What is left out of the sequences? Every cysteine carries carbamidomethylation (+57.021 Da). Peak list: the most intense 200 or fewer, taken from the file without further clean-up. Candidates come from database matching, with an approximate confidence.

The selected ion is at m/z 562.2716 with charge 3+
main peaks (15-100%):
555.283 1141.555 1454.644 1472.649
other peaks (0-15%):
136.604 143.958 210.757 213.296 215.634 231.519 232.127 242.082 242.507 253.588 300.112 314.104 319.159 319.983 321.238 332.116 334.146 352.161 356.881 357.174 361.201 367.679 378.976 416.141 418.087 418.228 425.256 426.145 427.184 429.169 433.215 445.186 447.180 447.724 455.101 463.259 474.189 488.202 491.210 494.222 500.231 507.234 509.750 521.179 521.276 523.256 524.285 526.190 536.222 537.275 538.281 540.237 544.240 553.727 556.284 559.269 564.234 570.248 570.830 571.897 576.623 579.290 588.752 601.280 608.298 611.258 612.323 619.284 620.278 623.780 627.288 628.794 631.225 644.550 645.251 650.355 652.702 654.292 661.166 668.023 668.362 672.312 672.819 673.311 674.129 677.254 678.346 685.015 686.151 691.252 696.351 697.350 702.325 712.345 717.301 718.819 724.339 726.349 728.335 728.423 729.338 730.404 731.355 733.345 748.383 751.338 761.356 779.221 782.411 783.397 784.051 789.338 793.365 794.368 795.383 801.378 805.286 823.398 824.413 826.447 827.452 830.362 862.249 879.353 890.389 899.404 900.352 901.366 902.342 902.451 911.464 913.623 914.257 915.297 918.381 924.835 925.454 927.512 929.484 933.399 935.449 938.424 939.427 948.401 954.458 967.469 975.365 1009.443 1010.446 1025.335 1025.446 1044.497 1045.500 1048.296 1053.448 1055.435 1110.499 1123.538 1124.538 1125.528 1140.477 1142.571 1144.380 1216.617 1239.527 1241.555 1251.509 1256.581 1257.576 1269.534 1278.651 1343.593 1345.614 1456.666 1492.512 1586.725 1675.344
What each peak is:
| m/z | ion |
|---|---|
| 319.159 | y3 |
| 418.228 | y4 |
| 555.283 | y5 |
| 668.362 | y6 |
| 782.411 | y7 |
| 929.484 | y8 |
| 1044.497 | y9 |
| 1141.555 | y10 |
| 1256.581 | y11 |
| 628.794 | y11++ |
| 1343.593 | y12 |
| 672.312 | y12++ |
| 1472.649 | y13 |
| 793.365 | y14++ |
| 537.275 | y5-H2O |
| 650.355 | y6-H2O |
| 911.464 | y8-H2O |
| 1123.538 | y10-H2O |
| 620.278 | y11-NH3++ |
| 1454.644 | y13-H2O |
| 352.161 | HVD internal |
| 445.186 | LESD internal |
| 724.339 | PDFNLH internal |
| 538.281 | y5-H2O isotope |
| 556.284 | y5 isotope |
| 672.819 | y12++ isotope |
| 1045.500 | y9 isotope |
| 1124.538 | y10-H2O isotope |
| 1257.576 | y11 isotope |
Peptide matches:
- VLESDPDFNLHVDGK, high
Modified residues: none
Explained intensity: 57%
Bonds covered: 12 of 14
Protein match: AMP-dependent synthetase/ligase domain-containing protein (PDIGIT_LOCUS2290, A0A9W4XLB0)
Location: 156-170
Organism: Periconia digitata
Cleavage: one end was not made by the enzyme
Stretches of unproven order: D13-K15

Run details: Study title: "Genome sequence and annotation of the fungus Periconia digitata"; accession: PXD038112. The biological material was derived from Periconia digitata. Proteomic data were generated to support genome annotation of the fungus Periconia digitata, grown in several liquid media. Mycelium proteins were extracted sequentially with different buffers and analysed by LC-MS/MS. Recorded for this sample: strain: Y3 (CNCM I-4278); material: mycelium. Enzyme: trypsin. The spectra were recorded on timsTOF Pro.